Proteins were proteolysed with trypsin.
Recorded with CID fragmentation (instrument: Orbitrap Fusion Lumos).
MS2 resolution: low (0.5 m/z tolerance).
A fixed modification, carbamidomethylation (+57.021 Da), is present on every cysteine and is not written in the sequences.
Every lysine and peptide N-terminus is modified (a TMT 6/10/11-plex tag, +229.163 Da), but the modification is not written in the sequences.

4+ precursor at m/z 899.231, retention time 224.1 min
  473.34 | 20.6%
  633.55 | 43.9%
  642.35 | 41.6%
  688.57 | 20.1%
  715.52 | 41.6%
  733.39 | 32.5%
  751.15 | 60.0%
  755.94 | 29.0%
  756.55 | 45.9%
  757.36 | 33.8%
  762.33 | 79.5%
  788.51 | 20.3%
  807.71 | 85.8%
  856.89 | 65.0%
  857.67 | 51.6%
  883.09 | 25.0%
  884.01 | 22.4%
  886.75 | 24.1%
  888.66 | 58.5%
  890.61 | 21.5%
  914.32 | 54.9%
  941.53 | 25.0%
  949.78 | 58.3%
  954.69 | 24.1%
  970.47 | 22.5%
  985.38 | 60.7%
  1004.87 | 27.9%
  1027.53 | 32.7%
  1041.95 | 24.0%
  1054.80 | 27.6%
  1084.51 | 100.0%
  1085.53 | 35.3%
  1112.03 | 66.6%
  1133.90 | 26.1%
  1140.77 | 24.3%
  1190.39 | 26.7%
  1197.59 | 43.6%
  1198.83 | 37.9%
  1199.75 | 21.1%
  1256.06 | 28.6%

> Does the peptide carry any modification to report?
No, none to report.

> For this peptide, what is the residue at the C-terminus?
Arginine (R)

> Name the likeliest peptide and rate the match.
GDITKLEVDAIVNAANNSLLGGGGVDGCIHR, 0.99

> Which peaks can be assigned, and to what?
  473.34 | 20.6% [none]
  633.55 | 43.9% [none]
  642.35 | 41.6% [y5]
  688.57 | 20.1% [none]
  715.52 | 41.6% [b9 2+]
  733.39 | 32.5% [none]
  751.15 | 60.0% [b10 2+]
  755.94 | 29.0% [none]
  756.55 | 45.9% [y15 2+]
  757.36 | 33.8% [y6]
  762.33 | 79.5% [none]
  788.51 | 20.3% [none]
  807.71 | 85.8% [b11 2+]
  856.89 | 65.0% [none]
  857.67 | 51.6% [none]
  883.09 | 25.0% [none]
  884.01 | 22.4% [none]
  886.75 | 24.1% [none]
  888.66 | 58.5% [none]
  890.61 | 21.5% [none]
  914.32 | 54.9% [b13 2+]
  941.53 | 25.0% [y19 2+]
  949.78 | 58.3% [b14 2+]
  954.69 | 24.1% [none]
  970.47 | 22.5% [y9]
  985.38 | 60.7% [b15 2+]
  1004.87 | 27.9% [none]
  1027.53 | 32.7% [y10]
  1041.95 | 24.0% [b16 2+]
  1054.80 | 27.6% [none]
  1084.51 | 100.0% [y11]
  1085.53 | 35.3% [y11 isotope]
  1112.03 | 66.6% [none]
  1133.90 | 26.1% [b18-H2O 2+]
  1140.77 | 24.3% [y23 2+]
  1190.39 | 26.7% [y24 2+ or b19-H2O 2+]
  1197.59 | 43.6% [y12]
  1198.83 | 37.9% [none]
  1199.75 | 21.1% [none]
  1256.06 | 28.6% [b20 2+]